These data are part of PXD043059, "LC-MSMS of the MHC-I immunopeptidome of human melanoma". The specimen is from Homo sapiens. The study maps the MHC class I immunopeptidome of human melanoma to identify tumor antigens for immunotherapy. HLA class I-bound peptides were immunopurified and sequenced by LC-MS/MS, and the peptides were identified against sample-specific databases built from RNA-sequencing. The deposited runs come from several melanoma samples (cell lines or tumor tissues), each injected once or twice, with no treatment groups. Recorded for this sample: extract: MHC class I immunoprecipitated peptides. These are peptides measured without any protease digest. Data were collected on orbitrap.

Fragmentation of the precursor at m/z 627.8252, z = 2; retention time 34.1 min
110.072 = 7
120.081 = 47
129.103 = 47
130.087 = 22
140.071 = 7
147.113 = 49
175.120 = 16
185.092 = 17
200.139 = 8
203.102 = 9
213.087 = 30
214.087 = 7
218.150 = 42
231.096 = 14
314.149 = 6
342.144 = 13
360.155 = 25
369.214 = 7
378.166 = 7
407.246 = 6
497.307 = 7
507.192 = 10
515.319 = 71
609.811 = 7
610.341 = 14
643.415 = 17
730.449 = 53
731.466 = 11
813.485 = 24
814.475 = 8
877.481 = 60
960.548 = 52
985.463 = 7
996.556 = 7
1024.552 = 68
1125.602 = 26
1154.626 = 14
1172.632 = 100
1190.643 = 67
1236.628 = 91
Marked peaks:
147.113  y1 +K
218.150  y2 +A
515.319  y5 +PSI
643.415  y6 +K
730.449  y7 +S
877.481  y8 +M[Oxidation]
1024.552  y9 +F
1125.602  y10 +T
231.096  b2 +ET
378.166  b3 +F
129.103  y1-H2O
130.087  y1-NH3
200.139  y2-H2O
497.307  y5-H2O
813.485  y8-CH4SO
960.548  y9-CH4SO
213.087  b2-H2O
360.155  b3-H2O
507.192  b4-H2O
203.102  a2
185.092  internal PS
369.214  internal PSIA
120.081  imm. F
Best candidate: ETFM[Oxidation]SKPSIAK 0.99
Modifications: oxidation on M4 | Formula: C55H91N13O18S | Mass error: +2.6 ppm | Intensity explained: 65% | Backbone bonds with an ion: 8 of 10 | Measured neutral mass: 1253.636 Da | Order taken from the database: P7-I9